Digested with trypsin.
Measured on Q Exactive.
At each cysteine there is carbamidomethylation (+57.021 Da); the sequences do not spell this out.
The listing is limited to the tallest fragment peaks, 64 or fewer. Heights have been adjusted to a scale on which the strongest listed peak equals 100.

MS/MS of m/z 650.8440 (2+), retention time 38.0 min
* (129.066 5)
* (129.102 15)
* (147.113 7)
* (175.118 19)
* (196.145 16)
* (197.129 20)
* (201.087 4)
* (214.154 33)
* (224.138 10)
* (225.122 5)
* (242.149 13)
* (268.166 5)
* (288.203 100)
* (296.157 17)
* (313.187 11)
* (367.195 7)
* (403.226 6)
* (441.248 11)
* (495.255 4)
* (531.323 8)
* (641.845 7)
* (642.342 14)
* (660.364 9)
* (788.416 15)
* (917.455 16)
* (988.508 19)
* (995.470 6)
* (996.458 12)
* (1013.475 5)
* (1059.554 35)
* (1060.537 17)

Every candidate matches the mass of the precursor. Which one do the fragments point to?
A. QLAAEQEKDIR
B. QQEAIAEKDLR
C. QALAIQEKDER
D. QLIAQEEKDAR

Choice A (QLAAEQEKDIR). Compare the matched b and y ions: 12 for A, 6 for B, 4 for C and 3 for D.

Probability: 99%
Identified fragments:
175.118  y1
201.087  AE internal
214.154  a2
224.138  b2-H2O
225.122  b2-NH3
242.149  b2
288.203  y2
296.157  b3-NH3
313.187  b3
367.195  b4-NH3
403.226  y3
495.255  b5-H2O
531.323  y4
641.845  precursor-H2O(2+)
642.342  precursor-NH3(2+)
660.364  y5
788.416  y6
917.455  y7
988.508  y8
995.470  b9-H2O
996.458  b9-NH3
1013.475  b9
1059.554  y9